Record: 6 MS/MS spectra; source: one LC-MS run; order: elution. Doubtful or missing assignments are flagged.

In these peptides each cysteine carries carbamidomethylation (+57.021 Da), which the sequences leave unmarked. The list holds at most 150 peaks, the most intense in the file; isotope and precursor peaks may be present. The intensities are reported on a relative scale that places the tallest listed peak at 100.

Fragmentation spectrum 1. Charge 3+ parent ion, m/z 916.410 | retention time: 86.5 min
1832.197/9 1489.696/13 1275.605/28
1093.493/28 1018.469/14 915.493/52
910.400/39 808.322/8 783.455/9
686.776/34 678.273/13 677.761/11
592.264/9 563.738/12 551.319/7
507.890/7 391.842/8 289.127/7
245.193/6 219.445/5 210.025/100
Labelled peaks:
m/z 551.319: y4
m/z 1018.469: y8
m/z 1275.605: y11
m/z 1489.696: y13
m/z 563.738: b10^2+
m/z 686.776: b12^2+
m/z 910.400: precursor-NH3^3+
Top candidate: ESGCKPIGCHMDVGSLSCGYYQIK selected as M+1
ID confidence: very likely
Mods: only the fixed ones | Calculated monoisotopic mass: 2745.2019 Da | Intensity explained: 35%

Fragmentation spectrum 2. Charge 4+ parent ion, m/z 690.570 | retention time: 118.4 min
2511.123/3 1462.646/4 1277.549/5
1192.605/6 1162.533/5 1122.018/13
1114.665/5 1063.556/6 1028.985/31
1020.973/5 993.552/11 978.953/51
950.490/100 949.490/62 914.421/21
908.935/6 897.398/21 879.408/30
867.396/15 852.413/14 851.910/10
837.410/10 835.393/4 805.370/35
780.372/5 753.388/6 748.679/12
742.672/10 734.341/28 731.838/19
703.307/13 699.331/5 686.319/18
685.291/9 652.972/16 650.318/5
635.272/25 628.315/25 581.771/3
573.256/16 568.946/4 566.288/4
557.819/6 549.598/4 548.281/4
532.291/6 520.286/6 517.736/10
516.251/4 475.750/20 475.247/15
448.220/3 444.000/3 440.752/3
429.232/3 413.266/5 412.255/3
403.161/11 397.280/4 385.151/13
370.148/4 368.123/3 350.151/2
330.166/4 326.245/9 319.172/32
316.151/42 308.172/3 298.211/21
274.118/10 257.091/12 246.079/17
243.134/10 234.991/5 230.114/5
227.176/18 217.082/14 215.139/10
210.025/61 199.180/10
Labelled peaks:
m/z 319.172: y3
m/z 635.272: y6
m/z 734.341: y7
m/z 897.398: y8
m/z 517.736: y9^2+
m/z 1162.533: y10
m/z 581.771: y10^2+
m/z 1277.549: y11
m/z 731.838: y13^2+
m/z 805.370: y14^2+
m/z 914.421: y16^2+
m/z 1028.985: y19^2+
m/z 686.319: y19^3+
m/z 1122.018: y20^2+
m/z 274.118: b2
m/z 403.161: b3
m/z 516.251: b4
m/z 573.256: y10-NH3^2+
m/z 385.151: b3-H2O
m/z 230.114: int. TGA
m/z 330.166: int. SEI
m/z 448.220: int. FGKD
Top candidate: WSEIWTGAAFFGKDQHYVNSDGSR selected as M+1
ID confidence: near certain
Mods: none | Calculated monoisotopic mass: 2757.2572 Da | Intensity explained: 30% | Protein match: C-type lectin domain-containing protein (clec-1, Q22966)

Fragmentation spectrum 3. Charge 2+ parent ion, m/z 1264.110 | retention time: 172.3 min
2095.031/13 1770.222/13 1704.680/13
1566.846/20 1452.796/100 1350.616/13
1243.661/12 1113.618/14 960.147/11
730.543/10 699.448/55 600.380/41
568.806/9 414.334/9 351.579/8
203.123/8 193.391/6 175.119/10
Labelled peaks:
m/z 175.119: y1
m/z 600.380: y5
m/z 699.448: y6
m/z 1113.618: y10
m/z 1452.796: y13
m/z 1566.846: y14
m/z 203.123: a2
Top candidate: MVYSTCSMNPIEDEAVVAQLLR selected as M+1
ID confidence: very likely
Mods: only the fixed ones | Calculated monoisotopic mass: 2525.1964 Da | Intensity explained: 68% | Protein match: tRNA (cytosine(34)-C(5))-methyltransferase (nsun-2, Q9BL15)

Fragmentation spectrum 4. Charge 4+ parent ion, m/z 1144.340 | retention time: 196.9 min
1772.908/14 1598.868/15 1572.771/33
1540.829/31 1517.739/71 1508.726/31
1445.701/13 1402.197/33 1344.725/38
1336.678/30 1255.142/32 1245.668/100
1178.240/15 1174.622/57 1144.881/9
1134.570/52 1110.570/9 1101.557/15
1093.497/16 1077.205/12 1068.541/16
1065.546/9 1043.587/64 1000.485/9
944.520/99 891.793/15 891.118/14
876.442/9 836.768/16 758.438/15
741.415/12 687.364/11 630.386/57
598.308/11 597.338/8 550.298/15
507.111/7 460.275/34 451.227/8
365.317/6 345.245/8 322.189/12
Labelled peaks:
m/z 345.245: y3
m/z 460.275: y4
m/z 630.386: y6
m/z 758.438: y7
m/z 944.520: y8
m/z 1043.587: y9
m/z 1174.622: y10
m/z 1245.668: y11
m/z 1344.725: y12
m/z 1540.829: y14
m/z 322.189: b3
m/z 451.227: b4
m/z 550.298: b5
m/z 687.364: b6
m/z 1255.142: b21^2+
m/z 1336.678: b22^2+
m/z 1402.197: b23^2+
m/z 1445.701: b24^2+
m/z 1517.739: b26^2+
m/z 1110.570: b29^3+
m/z 741.415: y7-NH3
m/z 1068.541: b18-H2O^2+
m/z 1508.726: b26-H2O^2+
m/z 597.338: int. PVVAMV
Top candidate: AHLEVHYQ[Deamidated]DLKDKPFFPSLIEYMSSGPVVAMVWQGLDVVK
ID confidence: toss-up

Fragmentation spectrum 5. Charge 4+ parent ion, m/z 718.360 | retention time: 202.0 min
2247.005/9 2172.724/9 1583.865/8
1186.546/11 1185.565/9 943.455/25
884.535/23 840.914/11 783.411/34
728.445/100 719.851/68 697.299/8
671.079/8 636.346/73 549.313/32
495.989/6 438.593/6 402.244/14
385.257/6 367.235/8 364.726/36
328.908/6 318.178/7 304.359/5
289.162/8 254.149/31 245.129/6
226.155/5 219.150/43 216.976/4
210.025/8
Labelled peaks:
m/z 289.162: y2
m/z 402.244: y3
m/z 549.313: y4
m/z 636.346: y5
m/z 783.411: y6
m/z 943.455: y7
m/z 1185.565: y9
m/z 219.150: a2
m/z 245.129: int. ML
m/z 254.149: int. VPG
m/z 367.235: int. PGVL
Top candidate: FVPGVLFIDEAHMLDIECFSFLNR selected as M+1
ID confidence: very likely
Mods: only the fixed ones | Calculated monoisotopic mass: 2868.3979 Da | Intensity explained: 45% | Protein match: RuvB-like 2 (ruvb-2, Q9GZH2)

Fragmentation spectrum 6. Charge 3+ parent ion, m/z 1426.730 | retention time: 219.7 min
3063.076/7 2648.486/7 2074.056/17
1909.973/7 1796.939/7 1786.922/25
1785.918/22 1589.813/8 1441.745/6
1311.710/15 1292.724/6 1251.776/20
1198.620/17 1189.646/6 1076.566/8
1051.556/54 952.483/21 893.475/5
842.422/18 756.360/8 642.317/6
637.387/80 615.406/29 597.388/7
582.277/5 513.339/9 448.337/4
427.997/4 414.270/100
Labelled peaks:
m/z 414.270: y4
m/z 513.339: y5
m/z 1076.566: y10
m/z 1189.646: y11
m/z 1589.813: y15
m/z 1785.918: y17
m/z 893.475: y17^2+
m/z 642.317: b6
m/z 756.360: b7
m/z 952.483: b9
m/z 1051.556: b10
m/z 1198.620: b11
m/z 1311.710: b12
m/z 842.422: b15^2+
m/z 1796.939: b16
m/z 1909.973: b17
m/z 1786.922: y17 iso1
Top candidate: AAIRDDNPVVFLENEILYGQSFPVGDEVLSDDFVVPIGK selected as M+1
ID confidence: very likely
Mods: none | Calculated monoisotopic mass: 4276.1580 Da | Intensity explained: 64% | Protein match: Pyruvate dehydrogenase E1 component subunit beta, mitochondrial (pdhb-1, O44451)

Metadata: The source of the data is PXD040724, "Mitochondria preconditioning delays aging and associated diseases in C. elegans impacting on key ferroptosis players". Source species: Caenorhabditis elegans. The study asks whether mild iron depletion, through frataxin silencing or the iron chelator bipyridine, protects C. elegans against hypoxia-, age- and proteotoxicity-induced neuromuscular decline, possibly by counteracting ferroptosis. Proteomics of worm lysates was used to examine the mechanism. Conditions of this sample: material: whole worms; extract: tryptic digest of worm lysate. The protease used was trypsin. The spectra were recorded on Q Exactive.